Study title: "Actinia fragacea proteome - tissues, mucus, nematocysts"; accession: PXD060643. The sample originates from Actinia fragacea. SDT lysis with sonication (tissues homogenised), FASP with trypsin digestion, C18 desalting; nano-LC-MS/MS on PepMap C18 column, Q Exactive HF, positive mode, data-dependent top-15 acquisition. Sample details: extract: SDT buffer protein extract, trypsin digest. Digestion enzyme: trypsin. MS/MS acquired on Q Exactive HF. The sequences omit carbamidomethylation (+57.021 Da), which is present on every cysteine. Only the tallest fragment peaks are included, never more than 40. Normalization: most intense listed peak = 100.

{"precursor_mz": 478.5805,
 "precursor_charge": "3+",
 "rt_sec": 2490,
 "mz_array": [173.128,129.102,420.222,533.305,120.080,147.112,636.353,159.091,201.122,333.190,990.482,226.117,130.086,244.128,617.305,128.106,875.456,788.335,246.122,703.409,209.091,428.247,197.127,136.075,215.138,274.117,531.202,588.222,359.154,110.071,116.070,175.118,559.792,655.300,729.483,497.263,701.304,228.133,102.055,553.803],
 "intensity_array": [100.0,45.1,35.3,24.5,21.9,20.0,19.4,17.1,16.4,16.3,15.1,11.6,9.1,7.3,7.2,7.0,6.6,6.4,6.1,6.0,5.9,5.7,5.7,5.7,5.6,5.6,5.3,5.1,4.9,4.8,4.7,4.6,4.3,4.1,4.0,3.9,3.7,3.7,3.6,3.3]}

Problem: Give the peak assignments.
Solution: y1 +K 147.112; y2 +W 333.190; y3 +S 420.222; y4 +I 533.305; y6 +GL 703.409; y8 +GD 875.456; y9 +D 990.482; y10++ +K 559.792; y11++ +D 617.305; b2 +SI 201.122; b8 788.335; y1-H2O 129.102; y1-NH3 130.086; a2 173.128; int DK 244.128; int SW-CO 246.122; int SW 274.117; int DKD 359.154; immonium W 159.091

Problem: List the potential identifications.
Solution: SIDKDGDGLISWK [near certain]

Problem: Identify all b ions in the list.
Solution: b2 and b8.

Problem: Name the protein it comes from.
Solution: 45 kDa calcium-binding protein (LOC116293899, A0A6P8HX42, Actinia tenebrosa), residues 150 to 162.

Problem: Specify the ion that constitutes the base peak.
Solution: The identity of the m/z 173.128 peak is a2: the first 2 residues (SI), charge 1+, minus CO.

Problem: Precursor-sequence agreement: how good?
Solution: Error in ppm: -0.1 (calculated m/z 478.5805).